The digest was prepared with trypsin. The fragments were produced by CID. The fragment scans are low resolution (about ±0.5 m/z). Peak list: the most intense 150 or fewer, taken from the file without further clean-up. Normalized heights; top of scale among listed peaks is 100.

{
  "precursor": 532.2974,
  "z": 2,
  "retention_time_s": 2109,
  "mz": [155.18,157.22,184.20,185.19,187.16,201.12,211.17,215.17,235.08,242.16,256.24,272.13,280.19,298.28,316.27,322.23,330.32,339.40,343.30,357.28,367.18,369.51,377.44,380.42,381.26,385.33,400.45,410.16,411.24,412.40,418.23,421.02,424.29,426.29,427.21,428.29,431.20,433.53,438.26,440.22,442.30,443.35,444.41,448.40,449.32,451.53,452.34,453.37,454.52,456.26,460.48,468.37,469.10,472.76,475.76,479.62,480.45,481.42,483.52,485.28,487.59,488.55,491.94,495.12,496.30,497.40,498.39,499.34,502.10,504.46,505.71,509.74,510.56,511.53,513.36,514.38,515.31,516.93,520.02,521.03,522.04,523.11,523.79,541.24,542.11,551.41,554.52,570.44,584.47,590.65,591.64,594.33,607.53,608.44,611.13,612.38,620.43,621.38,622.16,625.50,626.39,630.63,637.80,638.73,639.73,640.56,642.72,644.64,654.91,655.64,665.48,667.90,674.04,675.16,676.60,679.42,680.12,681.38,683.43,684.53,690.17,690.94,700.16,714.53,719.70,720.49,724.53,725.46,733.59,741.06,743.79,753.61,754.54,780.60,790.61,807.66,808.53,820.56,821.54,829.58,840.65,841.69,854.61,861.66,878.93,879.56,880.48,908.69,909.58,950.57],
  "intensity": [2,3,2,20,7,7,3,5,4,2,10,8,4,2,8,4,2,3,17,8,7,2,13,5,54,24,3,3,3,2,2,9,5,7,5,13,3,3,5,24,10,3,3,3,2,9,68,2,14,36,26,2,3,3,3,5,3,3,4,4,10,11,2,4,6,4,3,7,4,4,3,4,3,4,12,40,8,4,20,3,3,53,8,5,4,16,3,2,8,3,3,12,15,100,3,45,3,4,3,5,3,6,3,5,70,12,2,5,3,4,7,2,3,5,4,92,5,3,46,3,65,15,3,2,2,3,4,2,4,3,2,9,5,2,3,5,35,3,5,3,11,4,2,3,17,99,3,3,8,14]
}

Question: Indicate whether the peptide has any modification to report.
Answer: The answer is yes: a heavy SILAC label on K11.

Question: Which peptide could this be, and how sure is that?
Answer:
* LAAEAGVAPEK[Label:13C(6)15N(2)]	0.99

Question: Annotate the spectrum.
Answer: 155.18 -> y1, 157.22 -> a2, 185.19 -> b2, 256.24 -> b3, 357.28 -> a4, 381.26 -> y3, 385.33 -> b4, 428.29 -> a5, 438.26 -> b5-H2O, 440.22 -> y9 2+, 452.34 -> y4, 453.37 -> y4 isotope, 456.26 -> b5, 513.36 -> b6, 523.11 -> prec-H2O 2+, 551.41 -> y5, 594.33 -> b7-H2O, 608.44 -> y6, 612.38 -> b7, 665.48 -> b8-H2O, 679.42 -> y7, 683.43 -> b8, 684.53 -> b8 isotope, 808.53 -> y8, 879.56 -> y9, 880.48 -> y9 isotope, 909.58 -> b10, 950.57 -> y10

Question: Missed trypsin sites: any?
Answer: There are none.

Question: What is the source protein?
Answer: Ribonuclease J 2 (rnj2, Q99UJ7), residues 404 to 414.

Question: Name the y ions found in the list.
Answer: y1, y3, y4, y5, y6, y7, y8, y9 and y10.